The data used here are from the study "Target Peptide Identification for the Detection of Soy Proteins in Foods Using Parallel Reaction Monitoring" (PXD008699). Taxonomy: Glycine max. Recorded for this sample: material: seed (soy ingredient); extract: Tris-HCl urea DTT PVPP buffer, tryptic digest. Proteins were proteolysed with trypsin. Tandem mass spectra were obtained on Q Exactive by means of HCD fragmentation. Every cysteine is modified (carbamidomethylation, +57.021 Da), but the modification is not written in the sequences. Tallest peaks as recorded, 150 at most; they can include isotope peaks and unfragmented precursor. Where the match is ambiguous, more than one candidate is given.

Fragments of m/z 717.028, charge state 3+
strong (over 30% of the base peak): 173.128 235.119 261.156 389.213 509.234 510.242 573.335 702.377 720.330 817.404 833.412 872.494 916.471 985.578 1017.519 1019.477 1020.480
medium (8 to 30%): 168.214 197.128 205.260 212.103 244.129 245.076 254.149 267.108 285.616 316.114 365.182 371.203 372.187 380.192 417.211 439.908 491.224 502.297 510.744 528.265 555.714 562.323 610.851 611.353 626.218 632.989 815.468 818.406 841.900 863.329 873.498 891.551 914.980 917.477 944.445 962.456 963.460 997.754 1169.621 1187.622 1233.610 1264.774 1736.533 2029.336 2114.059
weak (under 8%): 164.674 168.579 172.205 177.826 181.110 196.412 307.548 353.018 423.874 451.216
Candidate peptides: {"EHLEPNLEGLTVDEAIQNK": 0.98}
Monoisotopic mass: 2148.0699 Da
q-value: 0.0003
Assignments: 212.103 is internal PN | 244.129 is y2-NH3 | 245.076 is internal DE | 261.156 is y2 | 267.108 is b2 | 316.114 is internal DEA | 371.203 is y3-H2O | 372.187 is y3-NH3 | 380.192 is b3 | 389.213 is y3 | 417.211 is b7(2+) | 491.224 is b4-H2O | 502.297 is y4 | 509.234 is b4 | 510.242 is b4+i | 573.335 is y5 | 702.377 is y6 | 720.330 is b6 | 817.404 is y7 | 818.406 is y7+i | 833.412 is b7 | 916.471 is y8 | 917.477 is y8+i | 944.445 is b8-H2O | 962.456 is b8 | 963.460 is b8+i | 1017.519 is y9 | 1019.477 is b9 | 1020.480 is b9+i | 1169.621 is y11-H2O | 1187.622 is y11 | 1233.610 is b11